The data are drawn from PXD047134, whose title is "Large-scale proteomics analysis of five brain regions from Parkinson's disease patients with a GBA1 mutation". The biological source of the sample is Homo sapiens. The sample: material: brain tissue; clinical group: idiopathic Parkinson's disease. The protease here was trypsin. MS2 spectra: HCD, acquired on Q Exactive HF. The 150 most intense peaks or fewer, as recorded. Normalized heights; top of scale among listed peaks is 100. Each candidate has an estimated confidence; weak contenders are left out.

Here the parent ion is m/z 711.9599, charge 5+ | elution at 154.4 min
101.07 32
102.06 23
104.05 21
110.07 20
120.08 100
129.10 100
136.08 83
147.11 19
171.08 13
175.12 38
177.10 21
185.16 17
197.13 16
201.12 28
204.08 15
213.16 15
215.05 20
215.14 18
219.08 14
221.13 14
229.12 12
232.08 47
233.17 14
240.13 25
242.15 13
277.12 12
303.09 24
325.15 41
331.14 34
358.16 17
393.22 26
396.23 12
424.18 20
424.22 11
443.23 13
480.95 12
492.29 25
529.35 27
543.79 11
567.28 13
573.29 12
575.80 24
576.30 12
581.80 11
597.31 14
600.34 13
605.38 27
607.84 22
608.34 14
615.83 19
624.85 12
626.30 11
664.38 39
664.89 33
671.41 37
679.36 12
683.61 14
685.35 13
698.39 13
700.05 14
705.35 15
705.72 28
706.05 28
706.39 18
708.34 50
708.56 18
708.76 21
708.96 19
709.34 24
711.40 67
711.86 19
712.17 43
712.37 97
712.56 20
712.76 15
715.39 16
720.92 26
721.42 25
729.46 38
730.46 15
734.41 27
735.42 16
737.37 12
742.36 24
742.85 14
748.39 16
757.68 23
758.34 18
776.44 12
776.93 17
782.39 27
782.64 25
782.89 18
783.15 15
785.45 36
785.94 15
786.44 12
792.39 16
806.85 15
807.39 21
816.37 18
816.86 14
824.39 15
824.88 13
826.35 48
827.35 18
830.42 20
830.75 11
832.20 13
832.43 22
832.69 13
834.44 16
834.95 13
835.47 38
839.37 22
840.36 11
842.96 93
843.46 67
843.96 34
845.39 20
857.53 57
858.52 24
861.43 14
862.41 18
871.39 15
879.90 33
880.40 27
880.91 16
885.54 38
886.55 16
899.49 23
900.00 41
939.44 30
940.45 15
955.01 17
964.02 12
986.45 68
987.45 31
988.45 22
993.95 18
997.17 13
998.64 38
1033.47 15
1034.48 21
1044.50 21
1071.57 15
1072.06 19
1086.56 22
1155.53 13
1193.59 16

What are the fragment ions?
175.12 (y1 +R), 393.22 (y3 +FA), 492.29 (y4 +V), 605.38 (y5 +I), 734.41 (y6 +E), 835.47 (y7 +T), 1086.56 (y9 +NH), 543.79 (y9²⁺), 607.84 (y10²⁺ +K), 664.38 (y11²⁺ +L), 720.92 (y12²⁺ +I), 480.95 (y12³⁺), 785.45 (y13²⁺ +E), 842.96 (y14²⁺ +D), 899.49 (y15²⁺ +L), 1071.57 (y18²⁺ +SEQ), 748.39 (y19³⁺ +T), 830.42 (y21³⁺ +DM), 997.17 (y26³⁺), 232.08 (b2 +AC[+57.0215]), 331.14 (b3 +V), 567.28 (b5 +VH), 826.35 (b8 +GSD), 939.44 (b9 +L), 879.90 (b16²⁺), 993.95 (b18²⁺ +LD), 776.44 (y13-H2O²⁺), 776.93 (y13-NH3²⁺), 834.44 (y14-NH3²⁺), 955.01 (y16-NH3²⁺), 806.85 (b15-H2O²⁺), 871.39 (b16-NH3²⁺), 204.08 (a2), 708.56 (precursor-NH3⁵⁺), 358.16 (int(LDE)), 101.07 (imm(Q)), 102.06 (imm(E)), 104.05 (imm(M)), 110.07 (imm(H)), 120.08 (imm(F)), 608.34 (y10²⁺ isotope), 664.89 (y11²⁺ isotope), 708.76 (precursor-NH3⁵⁺ isotope), 708.96 (precursor-NH3⁵⁺ 2nd isotope), 721.42 (y12²⁺ isotope), 735.42 (y6 isotope), 827.35 (b8 isotope), 830.75 (y21³⁺ isotope), 834.95 (y14-NH3²⁺ isotope), 843.46 (y14²⁺ isotope), 843.96 (y14²⁺ 2nd isotope), 880.40 (b16²⁺ isotope), 880.91 (b16²⁺ 2nd isotope), 940.45 (b9 isotope)

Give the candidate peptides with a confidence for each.
AC[+57.0215]VVHGSDLKDMTSEQLDEILKNHTEIVFAR [confident, 99%]

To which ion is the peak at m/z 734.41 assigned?
The ion y6 gives the peak at m/z 734.41; it corresponds to the last 6 residues (EIVFAR), charge 1+.

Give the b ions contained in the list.
b2, b3, b5, b8, b9, b16 and b18.

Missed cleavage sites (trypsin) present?
2, located after K10 and K22.

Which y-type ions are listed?
y1, y3, y4, y5, y6, y7, y9, y10, y11, y12, y13, y14, y15, y18, y19, y21 and y26.